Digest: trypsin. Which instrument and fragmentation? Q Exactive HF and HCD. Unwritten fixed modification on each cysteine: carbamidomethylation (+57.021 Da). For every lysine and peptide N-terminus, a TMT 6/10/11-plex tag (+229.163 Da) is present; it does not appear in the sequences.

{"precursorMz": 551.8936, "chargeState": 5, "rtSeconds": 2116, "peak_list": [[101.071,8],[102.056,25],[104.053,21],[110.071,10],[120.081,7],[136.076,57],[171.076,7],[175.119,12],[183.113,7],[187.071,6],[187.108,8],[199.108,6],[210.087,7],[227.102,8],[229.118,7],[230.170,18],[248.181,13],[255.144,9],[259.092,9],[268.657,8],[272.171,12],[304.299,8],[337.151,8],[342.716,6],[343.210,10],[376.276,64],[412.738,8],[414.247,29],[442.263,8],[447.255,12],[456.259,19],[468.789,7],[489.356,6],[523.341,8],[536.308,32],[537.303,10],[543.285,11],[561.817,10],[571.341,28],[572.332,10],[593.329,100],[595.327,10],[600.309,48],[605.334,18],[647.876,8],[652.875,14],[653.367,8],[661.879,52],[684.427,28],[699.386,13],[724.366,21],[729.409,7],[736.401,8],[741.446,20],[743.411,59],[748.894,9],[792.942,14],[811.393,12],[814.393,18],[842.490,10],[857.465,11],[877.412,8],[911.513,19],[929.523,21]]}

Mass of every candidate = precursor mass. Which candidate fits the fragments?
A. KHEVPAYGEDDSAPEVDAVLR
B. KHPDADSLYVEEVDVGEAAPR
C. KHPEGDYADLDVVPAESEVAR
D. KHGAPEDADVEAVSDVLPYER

The answer is KHPDADSLYVEEVDVGEAAPR, option B.

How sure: 99%
Labelled peaks:
ion	m/z
E immonium	102.056
H immonium	110.071
Y immonium	136.076
y1	175.119
intact tag	230.170
y2-NH3	255.144
y2	272.171
y3	343.210
y4	414.247
b4 2+	468.789
y5	543.285
b6 2+	561.817
y6	600.309
b7 2+	605.334
b8-H2O 2+	652.875
b8-NH3 2+	653.367
b8 2+	661.879
y7	699.386
b9 2+	743.411
b10 2+	792.942
y8	814.393
b11 2+	857.465